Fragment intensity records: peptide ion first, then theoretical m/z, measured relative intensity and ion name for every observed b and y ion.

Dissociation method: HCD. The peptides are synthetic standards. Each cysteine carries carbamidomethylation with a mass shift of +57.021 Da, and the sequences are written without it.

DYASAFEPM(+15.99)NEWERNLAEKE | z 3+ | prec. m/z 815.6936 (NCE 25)
1. pk 969.439 1.00 <y15 2+>
2. pk 1048.473 0.92 <y17 2+>
3. pk 831.383 0.81 <y13 2+>
4. pk 279.098 0.70 <b2>
5. pk 1083.992 0.64 <y18 2+>
6. pk 1004.957 0.59 <y16 2+>
7. pk 350.135 0.35 <b3>
8. pk 895.904 0.34 <y14 2+>
9. pk 148.060 0.13 <y1>
10. pk 276.155 0.12 <y2>
11. pk 859.463 0.09 <y7>
12. pk 437.167 0.09 <b4>
13. pk 508.204 0.08 <b5>

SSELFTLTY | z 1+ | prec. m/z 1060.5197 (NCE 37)
1. pk 304.114 1.00 <b3>
2. pk 417.198 0.30 <b4>
3. pk 283.129 0.28 <y2>
4. pk 175.071 0.26 <b2>
5. pk 182.081 0.11 <y1>
6. pk 564.266 0.03 <b5>
7. pk 665.314 0.02 <b6>

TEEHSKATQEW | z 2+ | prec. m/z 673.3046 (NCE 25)
1. pk 571.260 1.00 <b10 2+>
2. pk 558.259 0.37 <y9 2+>
3. pk 1012.469 0.25 <b9>
4. pk 849.410 0.22 <y7>
5. pk 986.469 0.16 <y8>
6. pk 231.098 0.16 <b2>
7. pk 1141.512 0.16 <b10>
8. pk 497.199 0.16 <b4>
9. pk 205.097 0.16 <y1>
10. pk 493.738 0.15 <y8 2+>
11. pk 334.140 0.12 <y2>
12. pk 884.411 0.10 <b8>
13. pk 783.363 0.10 <b7>
14. pk 1115.512 0.10 <y9>
15. pk 563.246 0.10 <y4>
16. pk 506.738 0.09 <b9 2+>
17. pk 712.326 0.09 <b6>
18. pk 584.231 0.08 <b5>
19. pk 762.378 0.08 <y6>
20. pk 360.140 0.07 <b3>
21. pk 622.781 0.06 <y10 2+>
22. pk 462.198 0.05 <y3>
23. pk 634.283 0.03 <y5>
24. pk 442.709 0.01 <b8 2+>

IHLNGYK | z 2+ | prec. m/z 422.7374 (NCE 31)
1. pk 366.195 1.00 <y6 2+>
2. pk 594.325 0.49 <y5>
3. pk 251.150 0.47 <b2>
4. pk 147.113 0.19 <y1>
5. pk 481.241 0.19 <y4>
6. pk 731.383 0.16 <y6>
7. pk 367.198 0.11 <y3>
8. pk 364.234 0.07 <b3>
9. pk 310.176 0.06 <y2>
10. pk 535.299 0.05 <b5>
11. pk 698.362 0.01 <b6>
12. pk 478.277 0.01 <b4>

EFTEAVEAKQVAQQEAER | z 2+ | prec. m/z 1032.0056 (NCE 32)
1. pk 831.396 1.00 <y7>
2. pk 1058.522 0.99 <y9>
3. pk 930.464 0.68 <y8>
4. pk 1257.655 0.66 <y11>
5. pk 1186.617 0.65 <y10>
6. pk 1386.697 0.64 <y12>
7. pk 578.246 0.53 <b5>
8. pk 175.119 0.37 <y1>
9. pk 760.358 0.36 <y6>
10. pk 632.300 0.32 <y5>
11. pk 677.314 0.31 <b6>
12. pk 778.905 0.28 <y14 2+>
13. pk 375.199 0.23 <y3>
14. pk 507.209 0.22 <b4>
15. pk 893.950 0.19 <y16 2+>
16. pk 1485.766 0.19 <y13>
17. pk 877.394 0.18 <b8>
18. pk 806.357 0.17 <b7>
19. pk 504.241 0.17 <y4>
20. pk 1133.547 0.16 <b10>
21. pk 277.118 0.15 <b2>
22. pk 378.166 0.14 <b3>
23. pk 843.426 0.14 <y15 2+>
24. pk 1232.616 0.13 <b11>
25. pk 304.162 0.06 <y2>
26. pk 743.386 0.06 <y13 2+>
27. pk 693.852 0.05 <y12 2+>
28. pk 593.812 0.05 <y10 2+>
29. pk 629.331 0.04 <y11 2+>